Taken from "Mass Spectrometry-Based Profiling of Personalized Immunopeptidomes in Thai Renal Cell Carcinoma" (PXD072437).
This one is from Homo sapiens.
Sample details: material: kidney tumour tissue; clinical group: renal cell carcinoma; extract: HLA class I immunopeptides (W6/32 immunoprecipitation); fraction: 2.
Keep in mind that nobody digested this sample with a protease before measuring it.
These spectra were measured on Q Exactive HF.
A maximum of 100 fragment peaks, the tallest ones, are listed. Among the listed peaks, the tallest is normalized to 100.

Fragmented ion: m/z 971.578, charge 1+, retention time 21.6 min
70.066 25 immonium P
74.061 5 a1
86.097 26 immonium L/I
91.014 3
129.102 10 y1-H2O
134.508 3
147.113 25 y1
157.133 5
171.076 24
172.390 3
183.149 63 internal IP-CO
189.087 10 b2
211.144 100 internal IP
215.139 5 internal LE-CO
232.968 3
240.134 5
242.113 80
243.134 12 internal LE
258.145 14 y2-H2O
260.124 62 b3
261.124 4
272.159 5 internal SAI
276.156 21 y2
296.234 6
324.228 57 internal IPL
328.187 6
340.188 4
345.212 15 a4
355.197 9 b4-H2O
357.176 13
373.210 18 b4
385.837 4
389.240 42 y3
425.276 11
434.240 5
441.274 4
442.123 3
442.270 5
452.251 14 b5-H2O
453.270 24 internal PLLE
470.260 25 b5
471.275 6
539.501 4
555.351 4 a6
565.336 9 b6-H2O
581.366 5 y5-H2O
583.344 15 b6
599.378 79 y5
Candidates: {"TSAIPLLEK": "weak, 55%", "TSIAPLLEK": "very weak, 20%"}
Precursor neutral mass: 970.571 Da